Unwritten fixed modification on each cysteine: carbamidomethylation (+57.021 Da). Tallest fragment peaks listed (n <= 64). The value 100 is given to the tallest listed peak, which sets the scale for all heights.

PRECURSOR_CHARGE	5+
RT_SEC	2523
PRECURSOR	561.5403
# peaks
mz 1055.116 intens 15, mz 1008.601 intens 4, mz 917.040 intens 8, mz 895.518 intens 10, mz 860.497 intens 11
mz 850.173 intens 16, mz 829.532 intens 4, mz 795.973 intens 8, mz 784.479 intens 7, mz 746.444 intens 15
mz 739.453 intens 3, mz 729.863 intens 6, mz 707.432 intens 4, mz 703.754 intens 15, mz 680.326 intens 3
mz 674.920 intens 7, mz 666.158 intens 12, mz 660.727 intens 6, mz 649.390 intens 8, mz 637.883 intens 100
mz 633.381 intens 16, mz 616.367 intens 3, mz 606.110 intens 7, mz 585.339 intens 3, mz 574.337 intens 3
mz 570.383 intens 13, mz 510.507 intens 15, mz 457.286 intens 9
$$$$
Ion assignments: y4 at 457.286 | y23^5+ at 510.507 | y5 at 570.383 | y18^3+ at 649.390 | y12^2+ at 674.920 | y19^3+ at 703.754 | y6 at 707.432 | y20^3+ at 746.444 | y15^2+ at 795.973 | y23^3+ at 850.173 | y16^2+ at 860.497 | y8 at 895.518 | y17^2+ at 917.040 | y9 at 1008.601 | y19^2+ at 1055.116
Assignment: AAIPTIKYLIENGAKVILSTHLGRPK
Probability: 99%
PTMs: none
Chemical formula: C129H219N35O34
Monoisotopic mass: 2802.6484 Da
Species: Arabidopsis thaliana
Precursor neutral mass: 2802.665 Da

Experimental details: The origin of the sample is Arabidopsis thaliana. Recorded for this sample: strain: Col-0; time: 2.5 weeks growth; medium: soil, 16 hour photoperiod. Protein digestion was performed with trypsin. Tandem mass spectra were obtained on Q Exactive.